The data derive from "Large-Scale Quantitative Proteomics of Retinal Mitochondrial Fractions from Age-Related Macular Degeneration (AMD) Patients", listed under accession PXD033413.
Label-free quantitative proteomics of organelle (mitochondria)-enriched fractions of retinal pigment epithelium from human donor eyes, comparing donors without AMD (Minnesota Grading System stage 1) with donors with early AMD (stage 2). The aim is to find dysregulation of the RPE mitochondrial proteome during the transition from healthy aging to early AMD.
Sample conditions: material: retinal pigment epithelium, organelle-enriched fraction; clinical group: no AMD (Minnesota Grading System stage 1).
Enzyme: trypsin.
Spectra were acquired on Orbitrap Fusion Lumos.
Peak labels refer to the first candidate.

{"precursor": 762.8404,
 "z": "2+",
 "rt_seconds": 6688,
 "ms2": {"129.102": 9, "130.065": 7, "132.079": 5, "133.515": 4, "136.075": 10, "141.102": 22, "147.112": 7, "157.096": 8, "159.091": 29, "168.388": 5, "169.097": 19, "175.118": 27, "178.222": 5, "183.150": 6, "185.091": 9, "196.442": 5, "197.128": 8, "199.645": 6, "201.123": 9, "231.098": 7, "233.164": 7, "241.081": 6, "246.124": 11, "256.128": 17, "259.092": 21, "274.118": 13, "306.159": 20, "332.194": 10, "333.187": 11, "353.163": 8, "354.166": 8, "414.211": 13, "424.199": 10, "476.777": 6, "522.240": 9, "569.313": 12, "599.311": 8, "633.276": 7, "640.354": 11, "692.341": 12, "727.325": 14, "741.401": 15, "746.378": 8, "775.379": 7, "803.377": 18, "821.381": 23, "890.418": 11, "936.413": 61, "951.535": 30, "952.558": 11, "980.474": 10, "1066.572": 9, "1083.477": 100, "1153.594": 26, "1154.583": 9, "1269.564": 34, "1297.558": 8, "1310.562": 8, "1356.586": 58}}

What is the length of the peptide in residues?
A total of 13 residues.

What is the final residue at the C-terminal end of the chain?
Arginine, written R.

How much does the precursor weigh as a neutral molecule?
It is 1523.666 Da, since (m/z − 1.00728) × 2 gives that value.

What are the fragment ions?
175.118: y1 | 306.159: y2 | 522.240: y4 | 692.341: y6 | 821.381: y7 | 936.413: y8 | 1083.477: y9 | 1269.564: y10 | 1356.586: y11 | 727.325: y12^2 | 169.097: b2 | 256.128: b3 | 803.377: y7-H2O | 424.199: b4-H2O | 141.102: a2 | 157.096: internal PS-CO | 185.091: internal PS | 201.123: internal LS | 246.124: internal SW-CO | 274.118: internal SW | 159.091: W immonium

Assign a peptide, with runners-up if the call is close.
APSWFDT[Formyl]GLSEMR, good, 90%